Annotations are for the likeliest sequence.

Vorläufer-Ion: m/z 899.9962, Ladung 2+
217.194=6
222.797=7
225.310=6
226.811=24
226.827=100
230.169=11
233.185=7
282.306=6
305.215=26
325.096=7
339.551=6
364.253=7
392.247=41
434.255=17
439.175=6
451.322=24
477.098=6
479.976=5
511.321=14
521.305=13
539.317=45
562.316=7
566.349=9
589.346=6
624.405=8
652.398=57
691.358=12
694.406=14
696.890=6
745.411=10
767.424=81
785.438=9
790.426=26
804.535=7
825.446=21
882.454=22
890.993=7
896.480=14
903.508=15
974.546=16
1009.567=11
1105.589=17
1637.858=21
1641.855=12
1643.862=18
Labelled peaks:
ion	m/z
y1	451.32
y2	566.35
y4	694.41
y5	825.45
y6	896.48
y7	1009.57
b1	434.26
b2	562.32
b3	691.36
b4	790.43
b5	903.51
b6	974.55
b7	1105.59
precursor-H2O++	890.99
whole tag	305.22
Match: (tmtpro)-EQEVLAMGADK(tmtpro)
Match probability: 0.99
Next best: none
Modifications: a TMTpro tag on the N-terminus and a TMTpro tag on K11; Molecular formula: C65[13C]14H133N15[15N]4O25S; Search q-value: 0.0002; Order not shown by the fragments: G8-A9

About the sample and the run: Enzyme: trypsin. Which instrument? Orbitrap Fusion Lumos.